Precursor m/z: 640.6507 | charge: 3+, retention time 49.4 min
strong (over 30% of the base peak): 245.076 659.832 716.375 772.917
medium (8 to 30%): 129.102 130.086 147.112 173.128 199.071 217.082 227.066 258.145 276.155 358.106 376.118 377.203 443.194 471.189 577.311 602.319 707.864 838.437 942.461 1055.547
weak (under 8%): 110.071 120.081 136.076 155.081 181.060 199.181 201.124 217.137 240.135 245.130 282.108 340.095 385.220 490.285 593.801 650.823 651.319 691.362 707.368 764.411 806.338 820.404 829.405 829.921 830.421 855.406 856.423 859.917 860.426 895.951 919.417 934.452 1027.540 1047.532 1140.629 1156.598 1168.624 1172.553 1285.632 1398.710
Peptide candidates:
1. EDMIIDRINENSITEK, 50%
2. EDMLIDRINENSITEK, 50%
Neutral mass: 1918.930 Da
Peak labels (top candidate):
mz,ion
129.102,y1-H2O
130.086,y1-NH3
147.112,y1
173.128,internal-SI-CO
201.124,internal-SI
217.082,a2
217.137,internal-MI-CO
227.066,b2-H2O
245.076,b2
245.130,internal-MI
258.145,y2-H2O
276.155,y2
358.106,b3-H2O
376.118,b3
377.203,y3
385.220,internal-IDR
471.189,b4-H2O
490.285,y4
593.801,y10-NH3++
602.319,y10++
650.823,y11-H2O++
651.319,y11-NH3++
659.832,y11++
691.362,y6
707.368,y12-H2O++
707.864,y12-NH3++
716.375,y12++
764.411,y13-NH3++
772.917,y13++
820.404,y7
829.921,y14-NH3++
830.421,y14-NH3++ isotope
838.437,y14++
855.406,b7-H2O
895.951,y15++
934.452,y8
1047.532,y9

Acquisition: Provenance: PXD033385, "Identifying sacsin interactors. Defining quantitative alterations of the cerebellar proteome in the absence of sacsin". The study's record names Homo sapiens and Mus musculus. Sample details: strain: C57BL/6; material: cerebellum; genotype: Sacs knockout; extract: whole tissue lysate (8 M urea); method: Orbitrap Exploris 480. The digesting enzyme was trypsin. Fragmentation: HCD.